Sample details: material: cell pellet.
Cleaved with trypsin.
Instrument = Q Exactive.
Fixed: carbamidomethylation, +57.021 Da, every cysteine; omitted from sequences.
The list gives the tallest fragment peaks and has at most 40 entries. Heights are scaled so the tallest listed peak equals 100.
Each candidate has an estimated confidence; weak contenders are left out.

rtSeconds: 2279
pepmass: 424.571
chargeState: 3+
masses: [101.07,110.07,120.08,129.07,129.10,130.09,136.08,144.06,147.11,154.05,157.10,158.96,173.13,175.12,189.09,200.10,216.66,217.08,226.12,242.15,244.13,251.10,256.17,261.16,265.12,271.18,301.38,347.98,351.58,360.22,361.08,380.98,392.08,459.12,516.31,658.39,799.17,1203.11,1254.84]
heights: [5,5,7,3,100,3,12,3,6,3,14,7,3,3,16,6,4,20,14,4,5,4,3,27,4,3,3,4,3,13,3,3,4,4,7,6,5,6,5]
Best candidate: GVSELQAAGVVNK - high, 99%
PTMs: none
Elemental formula: C54H94N16O19
Theoretical neutral mass: 1270.6881 Da
Intensity explained: 71%
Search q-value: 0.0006
Neutral mass: 1270.691 Da
Fragment annotation: [(129.10, "a2"), (261.16, "y2"), (217.08, "int. SE"), (189.09, "int. SE-CO"), (157.10, "b2"), (226.12, "b3-H2O"), (360.22, "y3"), (516.31, "y5"), (658.39, "y7"), (147.11, "y1"), (200.10, "int. QA"), (244.13, "b3"), (101.07, "imm. Q"), (242.15, "int. LQ"), (130.09, "y1-NH3"), (129.07, "int. AG")]